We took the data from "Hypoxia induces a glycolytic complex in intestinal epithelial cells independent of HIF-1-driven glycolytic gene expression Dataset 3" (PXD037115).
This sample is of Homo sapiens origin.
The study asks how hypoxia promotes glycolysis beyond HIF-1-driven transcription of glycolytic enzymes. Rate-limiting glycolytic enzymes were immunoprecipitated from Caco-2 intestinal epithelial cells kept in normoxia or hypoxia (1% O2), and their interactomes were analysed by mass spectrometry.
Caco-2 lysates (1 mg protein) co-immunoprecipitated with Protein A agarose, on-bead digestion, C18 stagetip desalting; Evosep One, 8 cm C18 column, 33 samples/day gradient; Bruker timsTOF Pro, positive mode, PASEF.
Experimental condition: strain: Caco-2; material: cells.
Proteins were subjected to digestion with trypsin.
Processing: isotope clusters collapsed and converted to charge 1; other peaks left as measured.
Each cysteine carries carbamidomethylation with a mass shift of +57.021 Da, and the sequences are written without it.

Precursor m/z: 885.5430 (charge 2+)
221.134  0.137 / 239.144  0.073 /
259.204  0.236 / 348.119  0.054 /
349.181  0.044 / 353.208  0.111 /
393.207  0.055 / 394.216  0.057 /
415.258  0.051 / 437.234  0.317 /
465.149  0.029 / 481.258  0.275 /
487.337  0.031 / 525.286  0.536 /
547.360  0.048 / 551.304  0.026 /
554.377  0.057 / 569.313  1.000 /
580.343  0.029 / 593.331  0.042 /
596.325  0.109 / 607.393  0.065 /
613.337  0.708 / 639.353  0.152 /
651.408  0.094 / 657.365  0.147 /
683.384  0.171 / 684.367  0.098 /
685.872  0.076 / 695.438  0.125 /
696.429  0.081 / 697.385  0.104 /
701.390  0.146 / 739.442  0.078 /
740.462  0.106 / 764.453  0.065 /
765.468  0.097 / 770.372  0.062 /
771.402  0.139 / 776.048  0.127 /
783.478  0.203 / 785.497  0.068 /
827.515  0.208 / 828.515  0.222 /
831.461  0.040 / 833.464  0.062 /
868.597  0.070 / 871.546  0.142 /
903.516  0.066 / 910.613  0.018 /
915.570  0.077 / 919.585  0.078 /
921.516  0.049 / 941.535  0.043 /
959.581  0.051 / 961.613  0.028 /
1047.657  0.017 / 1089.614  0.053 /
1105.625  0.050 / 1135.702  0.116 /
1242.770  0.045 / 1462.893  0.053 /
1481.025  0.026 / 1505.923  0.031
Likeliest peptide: ALLQKPSARVAVLFTR (prob. 0.90)
Mods: none
Formula: C81H140N24O20
Calculated mass: 1769.0676 Da
Precursor mass error: +2.2 ppm
Bond coverage: 4 of 15
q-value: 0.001
Protein: Metabotropic glutamate receptor 2 (GRM2, Q14416)
Location: 256-271
Organism: Homo sapiens
Residues whose order the peaks leave open: A1-K5, S7-A8, R9-A11, V12-R16
Peaks accounted for: y8 at 961.613, b5 at 554.377, b6 at 651.408, b11 at 1135.702, b14-17^2+ at 739.442